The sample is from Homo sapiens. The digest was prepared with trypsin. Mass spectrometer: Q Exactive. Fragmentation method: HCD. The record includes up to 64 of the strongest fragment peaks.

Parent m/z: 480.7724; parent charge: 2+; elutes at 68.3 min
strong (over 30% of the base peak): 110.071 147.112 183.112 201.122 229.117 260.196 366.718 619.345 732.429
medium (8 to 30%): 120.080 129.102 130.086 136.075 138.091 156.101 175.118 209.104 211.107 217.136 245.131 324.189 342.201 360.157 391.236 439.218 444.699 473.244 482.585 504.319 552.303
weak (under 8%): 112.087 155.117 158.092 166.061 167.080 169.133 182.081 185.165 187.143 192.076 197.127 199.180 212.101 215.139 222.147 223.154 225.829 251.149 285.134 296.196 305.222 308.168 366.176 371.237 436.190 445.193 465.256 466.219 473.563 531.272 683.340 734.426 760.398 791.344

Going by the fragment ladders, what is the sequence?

Charge 2+ and m/z 480.7724 put the neutral mass of the precursor at 959.530 Da.

y ions: C-terminus first, starting mass water plus a proton (19.018):
y1 147.112: +128.094 = K
y2 260.196: +113.084 = L/I
y3 391.236: +131.040 = M
y4 504.319: +113.083 = L/I
y5 619.345: +115.026 = D
y6 732.429: +113.084 = L/I
Delta mass, final y ion to intact peptide (MH+): 228.11 = a gap that may be D + L/I, or E + V, or M + P (this step gives no order)

Reading the b ions from the N-terminus, with a proton (1.007) as the start:
b2 229.117: +228.110 = a gap that may be D + L/I, or E + V, or M + P (this step gives no order)
b3 342.201: +113.084 = L/I

The steps fix [gap 228.110]LDLMLK, where a mass stands for residues that they leave open. L stands for leucine or isoleucine, which have the same mass.

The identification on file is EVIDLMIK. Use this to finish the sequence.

228.110 = EV (calculated 228.111)
The peptide's calculated mass is 959.536 Da.

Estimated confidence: 99%
Ion assignments: 129.102 -> y1-H2O, 130.086 -> y1-NH3, 147.112 -> y1, 201.122 -> a2, 211.107 -> b2-H2O, 217.136 -> int. LM-CO, 229.117 -> b2, 245.131 -> int. LM, 260.196 -> y2, 324.189 -> b3-H2O, 342.201 -> b3, 360.157 -> int. DLM, 366.718 -> y6++, 391.236 -> y3, 439.218 -> b4-H2O, 473.244 -> int. IDLM, 504.319 -> y4, 552.303 -> b5-H2O, 619.345 -> y5, 683.340 -> b6-H2O, 732.429 -> y6